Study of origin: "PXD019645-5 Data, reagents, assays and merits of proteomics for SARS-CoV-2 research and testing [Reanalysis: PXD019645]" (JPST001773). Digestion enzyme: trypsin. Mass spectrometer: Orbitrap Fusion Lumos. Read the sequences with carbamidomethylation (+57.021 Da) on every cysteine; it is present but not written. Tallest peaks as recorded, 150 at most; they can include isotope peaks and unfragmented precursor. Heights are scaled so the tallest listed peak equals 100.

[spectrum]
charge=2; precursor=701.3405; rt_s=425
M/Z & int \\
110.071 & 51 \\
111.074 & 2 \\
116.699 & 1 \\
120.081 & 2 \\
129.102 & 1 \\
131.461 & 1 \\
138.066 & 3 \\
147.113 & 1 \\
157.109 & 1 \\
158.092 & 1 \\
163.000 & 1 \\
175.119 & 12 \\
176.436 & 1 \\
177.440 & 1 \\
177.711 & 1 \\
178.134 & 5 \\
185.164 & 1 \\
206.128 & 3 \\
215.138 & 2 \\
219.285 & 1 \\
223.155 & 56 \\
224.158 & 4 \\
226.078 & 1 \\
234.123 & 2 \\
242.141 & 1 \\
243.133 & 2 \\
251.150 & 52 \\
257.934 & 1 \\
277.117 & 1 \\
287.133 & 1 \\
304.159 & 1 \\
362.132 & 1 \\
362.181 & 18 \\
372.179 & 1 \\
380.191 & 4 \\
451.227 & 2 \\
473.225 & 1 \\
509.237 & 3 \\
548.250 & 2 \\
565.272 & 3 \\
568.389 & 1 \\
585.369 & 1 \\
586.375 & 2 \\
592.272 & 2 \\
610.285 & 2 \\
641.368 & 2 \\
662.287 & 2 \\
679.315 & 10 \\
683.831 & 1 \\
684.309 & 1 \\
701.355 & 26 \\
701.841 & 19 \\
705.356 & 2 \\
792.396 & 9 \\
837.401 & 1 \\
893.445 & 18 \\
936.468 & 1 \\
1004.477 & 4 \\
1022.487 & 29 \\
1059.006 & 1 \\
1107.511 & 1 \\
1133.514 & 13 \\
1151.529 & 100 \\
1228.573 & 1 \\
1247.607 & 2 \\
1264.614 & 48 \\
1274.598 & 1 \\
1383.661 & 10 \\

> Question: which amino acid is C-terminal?
Arginine, R.

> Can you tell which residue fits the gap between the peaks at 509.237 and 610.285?
The gap equals 101.048 and corresponds to threonine (T), which has a residue mass of 101.048.

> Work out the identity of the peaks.
175.119 (y1 +R), 304.159 (y2 +E), 451.227 (y3 +F), 565.272 (y4 +N), 679.315 (y5 +N), 792.396 (y6 +I), 893.445 (y7 +T), 1022.487 (y8 +E), 1151.529 (y9 +E), 1264.614 (y10 +L), 251.150 (b2 +HL), 380.191 (b3 +E), 509.237 (b4 +E), 610.285 (b5 +T), 837.401 (b7 +IN), 157.109 (y1-H2O), 158.092 (y1-NH3), 287.133 (y2-NH3), 548.250 (y4-NH3), 662.287 (y5-NH3), 1004.477 (y8-H2O), 1133.514 (y9-H2O), 592.272 (b5-H2O), 705.356 (b6-H2O), 223.155 (a2), 215.138 (int(TI)), 243.133 (int(LE)), 277.117 (int(FE)), 372.179 (int(LEE)), 473.225 (int(LEET)), 110.071 (H immonium), 120.081 (F immonium), 111.074 (H immonium iso1), 224.158 (a2 iso1)

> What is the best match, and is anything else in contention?
HLEETINNFER
ID confidence: confident, 99%

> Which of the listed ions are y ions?
y1, y2, y3, y4, y5, y6, y7, y8, y9 and y10.

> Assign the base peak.
The identity of the m/z 1151.529 peak is y9: the last 9 residues (EETINNFER), charge 1+.

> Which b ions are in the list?
b2, b3, b4, b5 and b7.

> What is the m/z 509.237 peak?
Peak m/z 509.237 -> b4: the first 4 residues (HLEE), charge 1+.